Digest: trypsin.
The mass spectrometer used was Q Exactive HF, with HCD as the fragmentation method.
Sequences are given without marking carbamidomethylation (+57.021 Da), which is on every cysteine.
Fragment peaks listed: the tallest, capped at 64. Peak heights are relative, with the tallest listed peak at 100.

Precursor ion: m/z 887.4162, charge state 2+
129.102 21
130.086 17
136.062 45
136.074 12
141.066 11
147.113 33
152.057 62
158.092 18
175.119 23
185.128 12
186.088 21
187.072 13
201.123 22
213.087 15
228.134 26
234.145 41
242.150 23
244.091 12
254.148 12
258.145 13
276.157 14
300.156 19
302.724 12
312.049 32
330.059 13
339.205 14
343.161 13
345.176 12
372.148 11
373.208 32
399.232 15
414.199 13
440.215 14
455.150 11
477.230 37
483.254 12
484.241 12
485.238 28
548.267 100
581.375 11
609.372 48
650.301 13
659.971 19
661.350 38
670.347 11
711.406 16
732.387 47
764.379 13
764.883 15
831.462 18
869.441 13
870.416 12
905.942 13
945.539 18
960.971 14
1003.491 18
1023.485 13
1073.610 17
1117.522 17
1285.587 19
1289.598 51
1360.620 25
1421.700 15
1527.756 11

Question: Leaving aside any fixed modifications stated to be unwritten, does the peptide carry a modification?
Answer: The answer is no.

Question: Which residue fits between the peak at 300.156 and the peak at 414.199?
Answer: The difference is 114.043, which corresponds to asparagine (N), residue mass 114.043.

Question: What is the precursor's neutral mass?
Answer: 1772.818 Da, which is the difference m/z − 1.00728 multiplied by 2.

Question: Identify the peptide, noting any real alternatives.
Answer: ADLNAGDNGDVAIANESK (firm, 99%)

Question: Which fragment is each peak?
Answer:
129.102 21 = y1-18
130.086 17 = y1-17
136.062 45 = unassigned
136.074 12 = unassigned
141.066 11 = unassigned
147.113 33 = y1
152.057 62 = unassigned
158.092 18 = unassigned
175.119 23 = unassigned
185.128 12 = unassigned
186.088 21 = unassigned
187.072 13 = b2
201.123 22 = unassigned
213.087 15 = unassigned
228.134 26 = unassigned
234.145 41 = y2
242.150 23 = unassigned
244.091 12 = internal AGD
254.148 12 = unassigned
258.145 13 = unassigned
276.157 14 = unassigned
300.156 19 = b3
302.724 12 = unassigned
312.049 32 = unassigned
330.059 13 = unassigned
339.205 14 = unassigned
343.161 13 = internal DLN
345.176 12 = y3-18
372.148 11 = unassigned
373.208 32 = unassigned
399.232 15 = unassigned
414.199 13 = b4
440.215 14 = unassigned
455.150 11 = unassigned
477.230 37 = y4
483.254 12 = unassigned
484.241 12 = unassigned
485.238 28 = b5
548.267 100 = y5
581.375 11 = unassigned
609.372 48 = unassigned
650.301 13 = unassigned
659.971 19 = unassigned
661.350 38 = y6
670.347 11 = unassigned
711.406 16 = unassigned
732.387 47 = y7
764.379 13 = unassigned
764.883 15 = unassigned
831.462 18 = y8
869.441 13 = unassigned
870.416 12 = unassigned
905.942 13 = unassigned
945.539 18 = unassigned
960.971 14 = unassigned
1003.491 18 = y10
1023.485 13 = unassigned
1073.610 17 = unassigned
1117.522 17 = unassigned
1285.587 19 = unassigned
1289.598 51 = y13
1360.620 25 = y14
1421.700 15 = unassigned
1527.756 11 = unassigned

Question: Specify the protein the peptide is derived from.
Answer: Major facilitator superfamily (MFS) profile domain-containing protein (mct-3, Q93896, Caenorhabditis elegans), residues 348 to 365.

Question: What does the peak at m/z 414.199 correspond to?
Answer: The peak at m/z 414.199 comes from b4, that is, the first 4 residues (ADLN), charge 1+.